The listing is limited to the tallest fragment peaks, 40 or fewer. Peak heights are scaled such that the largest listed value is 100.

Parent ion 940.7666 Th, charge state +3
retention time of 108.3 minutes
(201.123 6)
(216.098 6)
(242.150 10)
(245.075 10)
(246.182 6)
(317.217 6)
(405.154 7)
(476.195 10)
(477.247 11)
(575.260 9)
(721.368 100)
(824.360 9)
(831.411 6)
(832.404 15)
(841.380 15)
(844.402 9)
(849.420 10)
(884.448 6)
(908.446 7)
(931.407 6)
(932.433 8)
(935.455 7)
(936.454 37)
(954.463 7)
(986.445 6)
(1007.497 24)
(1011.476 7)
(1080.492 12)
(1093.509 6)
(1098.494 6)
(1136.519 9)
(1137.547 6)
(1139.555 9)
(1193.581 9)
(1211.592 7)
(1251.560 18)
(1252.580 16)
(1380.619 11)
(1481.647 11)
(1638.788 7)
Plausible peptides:
1. ISFNSYELGSLQTEDEASQPFC[+57.0215]AVK, secure, 99%
Modifications: carbamidomethylation on C22; Molecular formula: C123H186N30O44S; Explained intensity: 78%; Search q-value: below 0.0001; Protein: protein kinase C (Prkcd, A0A9J7F2F1); Position in protein: 7-31; Protein's organism: Cricetulus griseus; Precursor neutral mass: 2819.278 Da
Peaks accounted for: 246.182 = y2+, 317.217 = y3+, 477.247 = y4+, 721.368 = y6+, 849.420 = y7+, 936.454 = y8+, 1007.497 = y9+, 1136.519 = y10+, 1251.560 = y11+, 1380.619 = y12+, 1481.647 = y13+, 201.123 = b2+, 841.380 = b7+, 954.463 = b8+, 1011.476 = b9+, 1098.494 = b10+, 1211.592 = b11+, 832.404 = y7-NH3+, 824.360 = b7-NH3+, 1080.492 = b10-H2O+, 1193.581 = b11-H2O+, 216.098 = int(SQ), 242.150 = int(LQ), 245.075 = int(ED), 476.195 = int(PFC[+57.0215]A), 575.260 = int(PFC[+57.0215]AV)

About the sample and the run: Sample species: Cricetulus griseus. Sample details: strain: CHO-K1 (monoclonal antibody producing); material: cells; medium: SFM-II; treatment: 37 °C (no shift). Protease for the digest: trypsin. Spectra were acquired by HCD fragmentation; the instrument was Orbitrap Eclipse.